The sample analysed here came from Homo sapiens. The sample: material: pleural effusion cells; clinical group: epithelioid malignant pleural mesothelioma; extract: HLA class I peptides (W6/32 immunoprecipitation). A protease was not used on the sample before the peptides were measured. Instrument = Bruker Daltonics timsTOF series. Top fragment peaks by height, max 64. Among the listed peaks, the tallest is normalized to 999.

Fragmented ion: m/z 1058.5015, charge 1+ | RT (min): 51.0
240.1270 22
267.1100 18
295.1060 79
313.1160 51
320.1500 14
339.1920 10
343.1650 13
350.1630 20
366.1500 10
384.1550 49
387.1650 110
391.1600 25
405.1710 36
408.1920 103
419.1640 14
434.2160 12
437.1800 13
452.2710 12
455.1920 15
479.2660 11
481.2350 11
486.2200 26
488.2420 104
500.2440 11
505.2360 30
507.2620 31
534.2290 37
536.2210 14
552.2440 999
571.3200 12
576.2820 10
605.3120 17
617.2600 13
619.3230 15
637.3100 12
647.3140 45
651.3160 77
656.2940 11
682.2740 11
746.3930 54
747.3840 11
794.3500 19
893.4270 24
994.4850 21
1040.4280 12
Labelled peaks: 313.1160 (y2+), 384.1550 (y3+), 455.1920 (y4+), 552.2440 (y5+), 651.3160 (y6+), 295.1060 (b2+), 408.1920 (b3+), 507.2620 (b4+), 746.3930 (b7+), 893.4270 (b8+), 366.1500 (y3-H2O+), 437.1800 (y4-H2O+), 488.2420 (y5-CH4SO+), 267.1100 (a2+), 479.2660 (a4+), 994.4850 (p-CH4SO+), 387.1650 (int. PAAM[Oxidation]), 747.3840 (b7+ 13C)
Best candidate: MYLVPAAM[Oxidation]F (almost certain, 99%)
PTMs: oxidation on M8
Theoretical neutral mass: 1057.4977 Da
Explained intensity: 79%
Bonds covered: 7 of 8
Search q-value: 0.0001
From protein: Glutamine synthetase (GLUL, P15104)
Order taken from the database: M1-Y2